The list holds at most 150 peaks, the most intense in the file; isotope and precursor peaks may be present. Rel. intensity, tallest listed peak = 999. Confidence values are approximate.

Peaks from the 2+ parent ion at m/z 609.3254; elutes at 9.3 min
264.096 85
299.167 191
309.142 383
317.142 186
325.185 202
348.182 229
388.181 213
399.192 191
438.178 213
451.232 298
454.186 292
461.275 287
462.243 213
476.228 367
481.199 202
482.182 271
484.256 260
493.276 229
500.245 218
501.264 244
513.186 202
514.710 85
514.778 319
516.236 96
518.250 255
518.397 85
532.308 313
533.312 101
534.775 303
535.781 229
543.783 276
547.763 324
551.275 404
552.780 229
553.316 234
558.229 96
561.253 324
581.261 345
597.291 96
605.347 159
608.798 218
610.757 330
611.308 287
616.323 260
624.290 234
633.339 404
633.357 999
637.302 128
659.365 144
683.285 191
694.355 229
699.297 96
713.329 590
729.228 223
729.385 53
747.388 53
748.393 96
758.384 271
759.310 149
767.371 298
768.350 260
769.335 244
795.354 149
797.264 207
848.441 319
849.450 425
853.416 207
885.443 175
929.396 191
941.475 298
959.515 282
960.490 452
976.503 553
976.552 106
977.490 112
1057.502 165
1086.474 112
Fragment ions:
- 348.182: y3
- 461.275: y4
- 532.308: y5
- 533.312: y5 isotope
- 543.783: y10-H2O++
- 552.780: y10++
- 616.323: y6-NH3
- 633.357: y6
- 729.385: y7-H2O
- 747.388: y7
- 848.441: y8
- 976.503: y9
Proposed sequence: LQQTNTALNSK 0.99
Mods: none; Theoretical neutral mass: 1216.6412 Da; Backbone bonds with an ion: 8 of 10; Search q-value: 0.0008; Measured neutral mass: 1216.636 Da; Order taken from the database: N9-K11

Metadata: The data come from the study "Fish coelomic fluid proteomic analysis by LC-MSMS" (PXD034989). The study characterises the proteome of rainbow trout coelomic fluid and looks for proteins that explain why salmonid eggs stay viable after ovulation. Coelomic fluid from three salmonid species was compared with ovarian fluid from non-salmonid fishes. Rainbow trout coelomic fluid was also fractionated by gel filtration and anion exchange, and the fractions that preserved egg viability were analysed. The enzyme used for digestion was trypsin. Instrument | timsTOF Pro.